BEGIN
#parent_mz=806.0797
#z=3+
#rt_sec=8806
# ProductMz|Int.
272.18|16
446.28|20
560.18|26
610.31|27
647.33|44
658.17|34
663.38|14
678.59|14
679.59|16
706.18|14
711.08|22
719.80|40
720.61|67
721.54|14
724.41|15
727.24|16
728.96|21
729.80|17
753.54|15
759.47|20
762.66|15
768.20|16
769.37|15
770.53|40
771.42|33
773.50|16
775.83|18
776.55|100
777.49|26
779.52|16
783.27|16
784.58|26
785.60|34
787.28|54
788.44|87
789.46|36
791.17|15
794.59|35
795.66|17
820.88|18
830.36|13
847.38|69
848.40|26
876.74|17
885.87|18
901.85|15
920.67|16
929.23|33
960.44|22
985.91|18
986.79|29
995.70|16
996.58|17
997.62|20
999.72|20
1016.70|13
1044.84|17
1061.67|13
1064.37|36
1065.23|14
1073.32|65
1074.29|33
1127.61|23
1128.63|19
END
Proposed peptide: MRDVVLSIVNDLTIAESNC(+71.04)PR 90%
Mods: propionamide on C19
Formula: C101H174N30O34S2
Calculated monoisotopic mass: 2415.2250 Da
Error: -3.2 ppm
Protein's organism: Homo sapiens
Annotated peaks: 272.18 -> y(2) | 446.28 -> y(3) | 560.18 -> y(4) | 647.33 -> y(5) | 678.59 -> b(12)(2+) | 728.96 -> b(13)(2+) | 776.55 -> b(14)-H2O(2+) or y(6) | 785.60 -> b(14)(2+) | 820.88 -> b(15)(2+) | 830.36 -> y(7)-NH3 | 847.38 -> y(7) | 848.40 -> y(7) 13C | 929.23 -> b(17)(2+) | 960.44 -> y(8) | 996.58 -> b(9)-NH3 | 1073.32 -> b(19)(2+) | 1127.61 -> b(10) | 1128.63 -> b(10) 13C

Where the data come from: The sample material stems from Homo sapiens. Sample details: material: carotid atherosclerotic plaque tissue; clinical group: carotid atherosclerosis; method: SDS-PAGE in-gel tryptic digest, label-free LC-MS/MS; fraction: gel band 1. Cleaved with trypsin. Peptides were fragmented with CID. Fragment tolerance: 0.5 m/z.